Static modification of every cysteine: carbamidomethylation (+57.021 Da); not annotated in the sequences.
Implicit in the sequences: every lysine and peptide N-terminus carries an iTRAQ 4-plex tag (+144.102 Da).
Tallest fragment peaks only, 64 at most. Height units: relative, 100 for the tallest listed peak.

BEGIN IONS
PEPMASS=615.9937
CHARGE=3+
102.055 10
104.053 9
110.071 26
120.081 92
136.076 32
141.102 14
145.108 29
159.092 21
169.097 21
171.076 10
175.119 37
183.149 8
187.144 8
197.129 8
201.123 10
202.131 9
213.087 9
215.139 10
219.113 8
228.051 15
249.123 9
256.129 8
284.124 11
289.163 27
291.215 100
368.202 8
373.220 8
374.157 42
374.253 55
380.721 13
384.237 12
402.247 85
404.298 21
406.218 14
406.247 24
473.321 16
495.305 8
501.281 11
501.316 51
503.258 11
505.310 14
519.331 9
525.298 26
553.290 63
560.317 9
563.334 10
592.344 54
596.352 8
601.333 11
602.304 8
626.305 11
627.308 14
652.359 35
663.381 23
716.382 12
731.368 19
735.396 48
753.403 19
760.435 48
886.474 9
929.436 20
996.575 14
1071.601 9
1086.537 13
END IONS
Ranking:
  GFGFVTFADPASVDK, probability 99%
Error: +2.2 ppm | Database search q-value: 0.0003 | Species: Mus musculus | Neutral mass: 1844.959 Da | Order not fixed by the main ion series: F2-G3, F7-D9
Fragment assignments: 291.215 (y_1), 120.081 (Imm-F), 553.290 (b_4), 592.344 (y_4), 735.396 (b_6-H2O), 760.435 (y_6), 652.359 (b_5), 145.108 (cleaved tag), 525.298 (a_4), 406.247 (y_2), 663.381 (y_5), 753.403 (b_6), 505.310 (y_3), 406.218 (b_3), 380.721 (y_6²⁺), 1086.537 (b_9), 284.124 (internal-ADP), 202.131 (b_1), 256.129 (internal-PAS)

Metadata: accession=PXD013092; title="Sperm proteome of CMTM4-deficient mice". Taxon: Mus musculus. Recorded for this sample: material: sperm; itraq mix: Cmtm4 knockout and wild type. The proteins underwent trypsin digestion. Acquisition instrument: Q Exactive.